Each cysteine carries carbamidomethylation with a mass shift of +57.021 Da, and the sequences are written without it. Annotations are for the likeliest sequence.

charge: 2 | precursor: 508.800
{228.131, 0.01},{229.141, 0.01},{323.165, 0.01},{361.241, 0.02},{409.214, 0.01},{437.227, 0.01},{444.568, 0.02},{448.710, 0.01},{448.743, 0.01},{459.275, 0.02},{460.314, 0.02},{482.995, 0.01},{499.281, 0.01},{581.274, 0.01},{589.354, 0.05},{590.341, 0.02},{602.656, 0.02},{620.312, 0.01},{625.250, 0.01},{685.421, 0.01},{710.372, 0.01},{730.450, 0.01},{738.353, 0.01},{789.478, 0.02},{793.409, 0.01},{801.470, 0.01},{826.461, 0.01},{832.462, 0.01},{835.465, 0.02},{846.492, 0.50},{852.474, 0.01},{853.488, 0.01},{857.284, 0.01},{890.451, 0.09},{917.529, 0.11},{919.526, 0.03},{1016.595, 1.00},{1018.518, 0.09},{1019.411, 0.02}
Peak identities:
b3	228.131
y3	361.241
y8(2+)	459.275
y4	460.314
y5	589.354
y6	789.478
y7	846.492
b8-18	852.474
y8	917.529
precursor	1016.595
Candidates, best first:
#1 VAGK(lac)EVTIK | 75%
Neutral mass: 1015.585 Da

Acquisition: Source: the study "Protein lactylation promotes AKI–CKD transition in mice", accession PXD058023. Sample origin: Mus musculus. Proteolysis: trypsin. The instrument in this experiment was timsTOF Pro. Charge deconvolution was applied to those fragments whose charge was readable.